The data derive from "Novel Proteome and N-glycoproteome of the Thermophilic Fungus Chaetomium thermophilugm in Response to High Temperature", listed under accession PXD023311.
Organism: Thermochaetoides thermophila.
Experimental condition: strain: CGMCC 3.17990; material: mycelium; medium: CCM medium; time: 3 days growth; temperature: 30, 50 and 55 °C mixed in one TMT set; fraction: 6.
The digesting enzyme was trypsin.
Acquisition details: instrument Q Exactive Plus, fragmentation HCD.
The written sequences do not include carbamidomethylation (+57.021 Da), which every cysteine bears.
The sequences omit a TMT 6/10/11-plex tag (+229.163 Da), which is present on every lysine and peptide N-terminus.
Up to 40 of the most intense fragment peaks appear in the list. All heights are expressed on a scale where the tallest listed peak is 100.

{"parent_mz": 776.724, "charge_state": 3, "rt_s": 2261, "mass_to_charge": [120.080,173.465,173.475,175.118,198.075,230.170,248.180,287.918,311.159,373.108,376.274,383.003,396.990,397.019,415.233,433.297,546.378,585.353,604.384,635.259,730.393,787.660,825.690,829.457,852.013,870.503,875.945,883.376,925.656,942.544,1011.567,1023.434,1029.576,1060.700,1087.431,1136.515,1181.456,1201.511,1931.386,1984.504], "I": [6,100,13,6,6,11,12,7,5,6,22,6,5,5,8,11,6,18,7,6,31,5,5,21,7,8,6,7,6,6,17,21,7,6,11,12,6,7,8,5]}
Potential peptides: {"NSLADVLSVIGM[+15.9949]TFSDEER": "90%"}
Elemental formula: C96[13C]4H163N24[15N]O36S | Bonds covered: 8 of 18 | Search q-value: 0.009 | Source protein: 26S proteasome regulatory subunit RPN1 (CTHT_0033320, G0S5K9) | Organism: Chaetomium thermophilum | Measured neutral mass: 2327.150 Da | Order not fixed by the main ion series: N1-D5, V9-I10, G11-M12, T13-F14, S15-E18
What each peak is: 730.39: b5, 829.46: b6, 1023.43: y9-CH4SO, 1011.57: b8-H2O, 1136.52: y10-CH4SO, 230.17: cleaved tag, 1087.43: y9, 883.38: y7, 1029.58: b8, 175.12: y1, 120.08: F immonium, 635.26: y5, 942.54: b7